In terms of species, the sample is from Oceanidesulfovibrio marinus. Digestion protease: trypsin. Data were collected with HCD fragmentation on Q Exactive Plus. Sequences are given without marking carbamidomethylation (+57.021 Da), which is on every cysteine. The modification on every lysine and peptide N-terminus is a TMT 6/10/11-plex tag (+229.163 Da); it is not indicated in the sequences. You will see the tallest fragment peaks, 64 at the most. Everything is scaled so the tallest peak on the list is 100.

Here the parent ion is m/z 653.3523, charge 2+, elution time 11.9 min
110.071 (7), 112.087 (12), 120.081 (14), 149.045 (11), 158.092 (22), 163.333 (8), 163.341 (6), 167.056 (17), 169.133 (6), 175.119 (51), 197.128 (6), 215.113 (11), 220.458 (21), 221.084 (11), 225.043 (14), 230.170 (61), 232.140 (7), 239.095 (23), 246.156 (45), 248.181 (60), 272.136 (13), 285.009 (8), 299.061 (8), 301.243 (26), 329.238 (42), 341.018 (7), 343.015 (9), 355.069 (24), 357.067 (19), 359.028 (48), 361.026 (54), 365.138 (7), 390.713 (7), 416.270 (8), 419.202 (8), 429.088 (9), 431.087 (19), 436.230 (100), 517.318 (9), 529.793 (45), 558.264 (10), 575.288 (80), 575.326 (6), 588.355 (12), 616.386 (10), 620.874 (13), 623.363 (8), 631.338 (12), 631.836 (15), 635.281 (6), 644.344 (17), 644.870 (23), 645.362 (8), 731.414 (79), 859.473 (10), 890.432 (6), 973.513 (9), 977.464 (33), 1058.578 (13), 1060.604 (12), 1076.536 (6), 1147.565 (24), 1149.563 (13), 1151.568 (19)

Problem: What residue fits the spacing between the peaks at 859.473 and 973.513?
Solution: A gap of 114.040 fits asparagine (N), residue mass 114.043.

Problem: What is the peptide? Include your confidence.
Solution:
1) VSTVDQNTGR, high

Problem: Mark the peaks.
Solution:
575.288 y5
731.414 b5
230.170 whole tag
175.119 y1
329.238 b1
977.464 y9
301.243 a1
158.092 y1-17
644.344 precursor-18^2+
112.087 immonium R-17
215.113 y2-17
616.386 b4
558.264 y5-17
859.473 b6
517.318 b3
973.513 b7
416.270 b2
232.140 y2
890.432 y8

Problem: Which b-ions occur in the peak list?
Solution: b1, b2, b3, b4, b5, b6 and b7.

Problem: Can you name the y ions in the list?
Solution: y1, y2, y5, y8 and y9.

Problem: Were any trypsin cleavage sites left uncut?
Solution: Zero.

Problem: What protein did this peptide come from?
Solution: Recombinase family protein (E8L03_03380, A0ABX6NBQ8), residues 25 to 34.